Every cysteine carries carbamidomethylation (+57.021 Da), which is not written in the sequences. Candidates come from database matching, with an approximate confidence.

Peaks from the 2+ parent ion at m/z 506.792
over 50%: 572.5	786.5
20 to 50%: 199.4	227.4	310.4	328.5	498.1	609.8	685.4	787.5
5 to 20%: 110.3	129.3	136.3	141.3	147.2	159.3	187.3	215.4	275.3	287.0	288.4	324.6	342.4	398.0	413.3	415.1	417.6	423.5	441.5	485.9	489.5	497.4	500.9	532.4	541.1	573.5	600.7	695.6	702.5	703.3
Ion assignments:
572.5,y(5)
786.5,y(7)
199.4,a(2)
498.1,p-H2O++
227.4,b(2)
685.4,y(6)
787.5,y(7) 13C
573.5,y(5) 13C
288.4,y(2)
Likeliest peptide: EPTLGNLLR (confidence 70%); alternatively other (confidence 30%)

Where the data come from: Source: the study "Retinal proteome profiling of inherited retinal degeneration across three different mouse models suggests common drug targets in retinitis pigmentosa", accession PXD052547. The sample comes from Mus musculus. Sample details: material: retina; genotype: RhoP23H/WT heterozygous; health: retinitis pigmentosa model (autosomal dominant). The proteins were cleaved with trypsin. These are HCD spectra acquired on Orbitrap Fusion Lumos. Fragment tolerance: 0.5 m/z.